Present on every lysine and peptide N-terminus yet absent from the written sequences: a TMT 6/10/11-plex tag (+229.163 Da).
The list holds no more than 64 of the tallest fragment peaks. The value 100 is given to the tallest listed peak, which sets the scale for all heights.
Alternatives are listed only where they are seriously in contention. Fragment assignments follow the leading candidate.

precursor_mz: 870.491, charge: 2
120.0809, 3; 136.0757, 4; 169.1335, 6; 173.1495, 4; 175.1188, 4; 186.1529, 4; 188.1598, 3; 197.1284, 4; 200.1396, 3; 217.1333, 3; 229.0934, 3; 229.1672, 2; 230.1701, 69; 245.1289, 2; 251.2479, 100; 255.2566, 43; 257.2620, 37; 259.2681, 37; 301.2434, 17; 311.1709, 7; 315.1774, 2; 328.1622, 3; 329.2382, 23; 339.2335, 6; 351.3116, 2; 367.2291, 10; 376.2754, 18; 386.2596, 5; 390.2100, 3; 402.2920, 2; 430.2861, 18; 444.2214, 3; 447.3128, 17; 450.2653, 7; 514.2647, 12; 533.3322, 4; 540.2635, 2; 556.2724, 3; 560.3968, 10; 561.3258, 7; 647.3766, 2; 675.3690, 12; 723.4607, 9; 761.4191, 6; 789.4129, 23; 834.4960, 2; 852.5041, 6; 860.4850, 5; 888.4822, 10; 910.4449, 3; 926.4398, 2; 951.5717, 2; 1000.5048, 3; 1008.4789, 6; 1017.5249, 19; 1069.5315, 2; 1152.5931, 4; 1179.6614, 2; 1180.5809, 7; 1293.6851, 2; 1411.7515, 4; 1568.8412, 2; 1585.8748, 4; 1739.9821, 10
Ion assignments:
y1+ 376.2754
y2+ 447.3128
y3+ 560.3968
y4+ 723.4607
y5+ 852.5041
y6+ 951.5717
y8+ 1179.6614
y10+ 1411.7515
b1+ 329.2382
b2+ 430.2861
b3+ 561.3258
b4+ 675.3690
b5+ 789.4129
b6+ 888.4822
b7+ 1017.5249
b8+ 1180.5809
y5-H2O+ 834.4960
b7-NH3+ 1000.5048
a1+ 301.2434
a2+ 402.2920
a3+ 533.3322
a4+ 647.3766
a5+ 761.4191
a6+ 860.4850
a8+ 1152.5931
precursor+ 1739.9821
NNV internal 328.1622
imm. Y 136.0757
intact tag 230.1701
Top hit: VTMNNVEYLAK (near certain)
Modified residues: only the fixed ones | Intensity explained: 48% | Source protein: Water stress and hypersensitive response domain-containing protein (KIW84_045346, A0A9D5AWM0) | Position in protein: 34-44 | Organism: Pisum sativum | Order taken from the database: none

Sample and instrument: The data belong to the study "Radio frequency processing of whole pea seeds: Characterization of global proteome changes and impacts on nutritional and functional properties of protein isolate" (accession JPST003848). Species sampled: Lathyrus oleraceus subsp. oleraceus. Conditions of this sample: material: seed protein isolate. Proteins were digested with trypsin. Instrument = Q Exactive.